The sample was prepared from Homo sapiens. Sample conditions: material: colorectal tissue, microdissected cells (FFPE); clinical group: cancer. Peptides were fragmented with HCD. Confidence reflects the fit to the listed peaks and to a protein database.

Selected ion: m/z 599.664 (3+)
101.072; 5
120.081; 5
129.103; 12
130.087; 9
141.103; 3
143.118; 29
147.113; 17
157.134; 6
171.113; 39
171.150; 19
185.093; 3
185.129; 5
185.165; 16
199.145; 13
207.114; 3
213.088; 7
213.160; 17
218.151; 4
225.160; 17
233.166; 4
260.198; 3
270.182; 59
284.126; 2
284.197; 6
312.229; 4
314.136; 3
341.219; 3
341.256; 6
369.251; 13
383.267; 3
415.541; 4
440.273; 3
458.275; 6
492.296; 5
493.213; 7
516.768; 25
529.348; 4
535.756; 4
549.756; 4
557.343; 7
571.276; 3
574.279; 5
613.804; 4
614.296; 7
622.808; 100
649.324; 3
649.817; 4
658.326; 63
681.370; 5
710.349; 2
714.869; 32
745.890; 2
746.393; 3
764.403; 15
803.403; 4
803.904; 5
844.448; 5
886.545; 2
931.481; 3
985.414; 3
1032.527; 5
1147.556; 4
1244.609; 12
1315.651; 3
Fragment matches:
y1 +K	147.113
y2 +I	260.198
y7	844.448
y8 +S	931.481
y9 +T	1032.527
y9++	516.768
y10 +D	1147.556
y10++	574.279
y11 +P	1244.609
y11++	622.808
y12 +A	1315.651
y12++	658.326
y13++ +I	714.869
y14++ +V	764.403
b2 +GL	171.113
b3 +V	270.182
b4 +V	369.251
y1-H2O	129.103
y1-NH3	130.087
y11-H2O++	613.804
y11-NH3++	614.296
y12-H2O++	649.324
y12-NH3++	649.817
a2	143.118
a4	341.256
internal-IA-CO	157.134
internal-VV-CO	171.150
internal-SP	185.093
internal-IA	185.129
internal-LV-CO	185.165
internal-VV	199.145
internal-PD	213.088
internal-LV	213.160
internal-APD	284.126
internal-VIA	284.197
internal-LVV	312.229
internal-PDT	314.136
internal-VVIA	383.267
Leading candidate: GLVVIAPDTSPRGC(+57.02)NIK
Confidence: very high, 99%
PTMs: carbamidomethylation on C14 | Formula: C77H133N23O24S | Intensity explained: 83% | Backbone bonds with an ion: 11 of 16 | Species: Homo sapiens | Residues the ladder does not order: G1-L2, P11-N15